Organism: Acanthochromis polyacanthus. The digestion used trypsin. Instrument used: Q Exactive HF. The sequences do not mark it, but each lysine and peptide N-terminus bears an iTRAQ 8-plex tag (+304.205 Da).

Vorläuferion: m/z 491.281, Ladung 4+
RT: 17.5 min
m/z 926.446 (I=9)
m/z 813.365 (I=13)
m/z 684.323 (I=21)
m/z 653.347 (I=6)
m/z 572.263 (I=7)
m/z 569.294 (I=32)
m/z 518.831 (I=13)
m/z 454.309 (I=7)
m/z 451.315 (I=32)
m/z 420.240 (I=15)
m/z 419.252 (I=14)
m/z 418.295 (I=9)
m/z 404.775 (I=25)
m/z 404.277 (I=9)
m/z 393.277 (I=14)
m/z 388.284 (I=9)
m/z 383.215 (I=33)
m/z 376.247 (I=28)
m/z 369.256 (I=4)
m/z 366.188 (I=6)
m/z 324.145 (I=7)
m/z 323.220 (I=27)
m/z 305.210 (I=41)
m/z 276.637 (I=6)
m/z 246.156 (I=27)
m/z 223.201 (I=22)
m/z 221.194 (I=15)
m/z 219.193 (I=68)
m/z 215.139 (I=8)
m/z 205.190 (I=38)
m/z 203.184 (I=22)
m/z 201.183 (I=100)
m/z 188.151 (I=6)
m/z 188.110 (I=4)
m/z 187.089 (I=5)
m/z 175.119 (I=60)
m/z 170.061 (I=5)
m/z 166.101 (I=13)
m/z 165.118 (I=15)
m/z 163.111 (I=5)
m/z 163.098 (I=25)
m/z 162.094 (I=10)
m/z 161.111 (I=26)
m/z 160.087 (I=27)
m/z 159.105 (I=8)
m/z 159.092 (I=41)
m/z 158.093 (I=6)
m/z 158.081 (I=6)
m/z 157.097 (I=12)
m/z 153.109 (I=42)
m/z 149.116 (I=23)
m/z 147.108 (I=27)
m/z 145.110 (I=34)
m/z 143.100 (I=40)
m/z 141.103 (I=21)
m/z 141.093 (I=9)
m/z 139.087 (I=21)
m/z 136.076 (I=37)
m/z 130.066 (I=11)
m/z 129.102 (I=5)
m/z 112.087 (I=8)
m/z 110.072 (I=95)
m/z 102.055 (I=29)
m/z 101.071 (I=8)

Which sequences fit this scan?
AKVELEDWHAR (prob. 99%)

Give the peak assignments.
  175.119 y1
  246.156 y2
  383.215 y3
  569.294 y4
  684.323 y5
  813.365 y6
  926.446 y7
  376.247 b1
  404.775 b2(2+)
  454.309 b3(2+)
  518.831 b4(2+)
  158.093 y1-NH3
  366.188 y3-NH3
  276.637 y4-NH3(2+)
  102.055 Imm-E
  110.072 Imm-H
  112.087 Imm-R-NH3
  159.092 Imm-W
  305.210 whole tag

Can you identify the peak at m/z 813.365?
The annotation at m/z 813.365 is y6, which stands for the last 6 residues (EDWHAR), charge 1+.

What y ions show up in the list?
y1, y2, y3, y4, y5, y6 and y7.